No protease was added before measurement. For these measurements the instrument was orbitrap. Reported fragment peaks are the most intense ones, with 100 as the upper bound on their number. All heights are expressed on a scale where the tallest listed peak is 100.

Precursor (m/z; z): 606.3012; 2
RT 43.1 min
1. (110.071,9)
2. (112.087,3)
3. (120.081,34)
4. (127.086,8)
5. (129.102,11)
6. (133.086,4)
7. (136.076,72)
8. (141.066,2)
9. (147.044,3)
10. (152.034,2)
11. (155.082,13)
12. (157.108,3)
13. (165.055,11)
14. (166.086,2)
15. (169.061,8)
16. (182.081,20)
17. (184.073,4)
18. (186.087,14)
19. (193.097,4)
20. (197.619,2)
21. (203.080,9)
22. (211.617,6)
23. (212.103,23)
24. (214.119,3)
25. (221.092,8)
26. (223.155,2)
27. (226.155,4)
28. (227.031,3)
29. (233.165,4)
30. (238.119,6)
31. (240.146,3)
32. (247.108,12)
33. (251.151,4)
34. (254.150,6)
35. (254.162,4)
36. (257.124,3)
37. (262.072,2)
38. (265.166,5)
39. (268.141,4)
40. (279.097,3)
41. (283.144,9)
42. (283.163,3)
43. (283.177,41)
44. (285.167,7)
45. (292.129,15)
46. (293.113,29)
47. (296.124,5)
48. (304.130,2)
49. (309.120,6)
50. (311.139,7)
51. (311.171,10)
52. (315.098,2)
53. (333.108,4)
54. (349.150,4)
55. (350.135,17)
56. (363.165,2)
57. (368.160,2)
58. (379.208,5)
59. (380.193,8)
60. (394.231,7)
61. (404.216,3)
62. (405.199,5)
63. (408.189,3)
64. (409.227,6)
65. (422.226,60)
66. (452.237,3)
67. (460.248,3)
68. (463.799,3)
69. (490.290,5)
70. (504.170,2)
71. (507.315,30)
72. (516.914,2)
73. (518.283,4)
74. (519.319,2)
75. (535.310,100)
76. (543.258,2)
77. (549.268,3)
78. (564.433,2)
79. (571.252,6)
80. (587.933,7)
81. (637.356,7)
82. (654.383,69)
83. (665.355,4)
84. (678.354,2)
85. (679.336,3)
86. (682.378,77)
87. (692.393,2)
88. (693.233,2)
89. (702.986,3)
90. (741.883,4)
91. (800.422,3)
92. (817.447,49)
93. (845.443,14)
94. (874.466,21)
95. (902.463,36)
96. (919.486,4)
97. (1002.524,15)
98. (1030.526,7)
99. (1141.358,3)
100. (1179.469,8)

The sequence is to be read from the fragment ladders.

The neutral mass of the precursor (m/z 606.3012, 2+) is 1210.588 Da.

b series | from N-terminus | start H+ (1.007):
b2 285.167: +284.160 = a gap that could be Q + R
b3 422.226: +137.059 = H
b4 535.310: +113.084 = L/I
b5 682.378: +147.068 = F
b6 845.443: +163.065 = Y
b7 902.463: +57.020 = G
b8 1030.526: +128.063 = Q
From: last b ion; to: whole peptide (MH+ - H2O); difference: 163.06 = Y

Combined: [284.160]HLFYGQY. These steps give only the mass of each gap. Each L may be isoleucine.

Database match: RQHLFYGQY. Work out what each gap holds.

RQ weighs 284.160, for the gap of 284.160.
Its calculated mass is 1210.588 Da, and the precursor gives 1210.588.

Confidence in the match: very high, 99%
Ion assignments: y1 at 182.081, b2 at 285.167, b3 at 422.226, b4 at 535.310, b5 at 682.378, b6 at 845.443, b7 at 902.463, b8 at 1030.526, y2-H2O at 292.129, y2-NH3 at 293.113, y3-H2O at 349.150, y3-NH3 at 350.135, b2-NH3 at 268.141, b3-H2O at 404.216, b3-NH3 at 405.199, b4-NH3 at 518.283, b5-NH3 at 665.355, a3 at 394.231, a4 at 507.315, a5 at 654.383, a6 at 817.447, a7 at 874.466, a8 at 1002.524, int(GQ) at 186.087, int(YG-CO) at 193.097, int(YG) at 221.092, int(HL-CO) at 223.155, int(HL) at 251.151, int(FY-CO) at 283.144, int(FY) at 311.139, int(FYG) at 368.160, int(QHL) at 379.208, immonium H at 110.071, immonium R-NH3 at 112.087, immonium F at 120.081, immonium Y at 136.076